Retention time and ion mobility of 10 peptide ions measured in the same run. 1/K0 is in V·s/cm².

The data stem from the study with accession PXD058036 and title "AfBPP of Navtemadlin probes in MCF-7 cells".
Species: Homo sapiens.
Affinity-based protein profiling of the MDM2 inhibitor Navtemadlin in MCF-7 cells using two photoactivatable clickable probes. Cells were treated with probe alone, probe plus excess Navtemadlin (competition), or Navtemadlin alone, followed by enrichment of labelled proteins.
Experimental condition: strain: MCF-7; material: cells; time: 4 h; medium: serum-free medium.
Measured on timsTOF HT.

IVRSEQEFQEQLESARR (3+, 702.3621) RT 7.9 min; 1/K0 = 0.919
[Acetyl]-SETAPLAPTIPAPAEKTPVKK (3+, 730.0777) RT 9.2 min; 1/K0 = 0.914
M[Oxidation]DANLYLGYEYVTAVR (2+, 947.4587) RT 15.7 min; 1/K0 = 1.151
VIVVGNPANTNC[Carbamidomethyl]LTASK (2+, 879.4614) RT 9.2 min; 1/K0 = 1.103
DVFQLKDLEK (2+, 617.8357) RT 9.3 min; 1/K0 = 0.946
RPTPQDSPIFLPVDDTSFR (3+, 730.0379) RT 14.7 min; 1/K0 = 0.869
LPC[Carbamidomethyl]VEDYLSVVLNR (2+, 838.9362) RT 20.3 min; 1/K0 = 1.096
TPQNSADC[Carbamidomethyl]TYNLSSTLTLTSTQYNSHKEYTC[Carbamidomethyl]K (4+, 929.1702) RT 10.9 min; 1/K0 = 1.076
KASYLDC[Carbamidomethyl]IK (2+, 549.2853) RT 6.4 min; 1/K0 = 0.864
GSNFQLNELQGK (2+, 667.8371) RT 9.2 min; 1/K0 = 0.943